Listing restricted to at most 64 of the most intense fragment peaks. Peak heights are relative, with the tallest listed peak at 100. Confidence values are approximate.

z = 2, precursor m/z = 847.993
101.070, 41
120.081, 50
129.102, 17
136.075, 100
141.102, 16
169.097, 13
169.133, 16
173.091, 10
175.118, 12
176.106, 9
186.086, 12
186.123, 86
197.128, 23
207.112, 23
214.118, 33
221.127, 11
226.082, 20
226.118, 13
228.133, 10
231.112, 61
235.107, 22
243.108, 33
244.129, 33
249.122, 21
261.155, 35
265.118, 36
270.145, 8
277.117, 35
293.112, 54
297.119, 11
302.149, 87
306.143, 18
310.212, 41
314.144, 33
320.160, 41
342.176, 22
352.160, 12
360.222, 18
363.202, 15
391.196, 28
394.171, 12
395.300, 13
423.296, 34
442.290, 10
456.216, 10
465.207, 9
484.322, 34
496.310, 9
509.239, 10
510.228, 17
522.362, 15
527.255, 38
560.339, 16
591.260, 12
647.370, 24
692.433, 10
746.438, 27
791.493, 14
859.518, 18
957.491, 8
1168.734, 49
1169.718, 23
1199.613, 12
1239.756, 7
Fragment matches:
| m/z | ion |
|---|---|
| 261.155 | y2+ |
| 360.222 | y3+ |
| 560.339 | y5+ |
| 647.370 | y6+ |
| 746.438 | y7+ |
| 859.518 | y8+ |
| 1168.734 | y11+ |
| 1239.756 | y12+ |
| 214.118 | b2+ |
| 342.176 | b3+ |
| 456.216 | b4+ |
| 527.255 | b5+ |
| 129.102 | y1-H2O+ |
| 244.129 | y2-NH3+ |
| 509.239 | b5-H2O+ |
| 510.228 | b5-NH3+ |
| 186.123 | a2+ |
| 310.212 | int PVL |
| 314.144 | int QNA |
| 423.296 | int PVLI |
| 522.362 | int PVLIV |
| 101.070 | Imm-Q |
Suggested sequence: NVQNAPVLIVSTVVNK (99%)
Formula: C75H131N21O23; Share of listed intensity explained: 39%; Backbone bonds with an ion: 10 of 15; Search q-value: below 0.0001; From protein: Nitroreductase domain-containing protein (HMPREF9195_00928, A0AA87NMA9); Position in protein: 69-84

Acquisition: Sample details: material: cell pellet. Digest: trypsin. Instrument: Q Exactive.